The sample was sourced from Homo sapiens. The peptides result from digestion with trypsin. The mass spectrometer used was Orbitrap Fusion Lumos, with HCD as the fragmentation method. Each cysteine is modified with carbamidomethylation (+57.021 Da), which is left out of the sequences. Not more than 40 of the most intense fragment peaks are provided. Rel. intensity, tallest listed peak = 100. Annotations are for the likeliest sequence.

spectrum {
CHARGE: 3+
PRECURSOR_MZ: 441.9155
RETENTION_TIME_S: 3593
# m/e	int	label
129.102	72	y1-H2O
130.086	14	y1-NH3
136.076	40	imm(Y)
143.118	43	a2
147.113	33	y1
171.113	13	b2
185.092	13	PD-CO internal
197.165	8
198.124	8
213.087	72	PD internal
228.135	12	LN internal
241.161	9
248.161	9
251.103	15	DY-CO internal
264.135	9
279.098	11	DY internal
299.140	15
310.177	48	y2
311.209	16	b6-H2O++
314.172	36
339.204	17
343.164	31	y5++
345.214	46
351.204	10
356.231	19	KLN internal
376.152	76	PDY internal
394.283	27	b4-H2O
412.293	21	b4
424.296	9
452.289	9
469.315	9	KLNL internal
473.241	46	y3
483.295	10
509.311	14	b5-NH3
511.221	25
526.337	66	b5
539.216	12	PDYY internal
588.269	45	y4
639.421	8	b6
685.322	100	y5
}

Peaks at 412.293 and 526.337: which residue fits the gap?
A difference of 114.044 is observed; it matches asparagine (N), residue mass 114.043.

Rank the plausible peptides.
AVKLNLPDYYK
Chance of being right: 99%

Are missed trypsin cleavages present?
The number of missed sites is 1: after K3.

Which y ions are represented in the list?
y1, y2, y3, y4 and y5.

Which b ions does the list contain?
b2, b4, b5 and b6.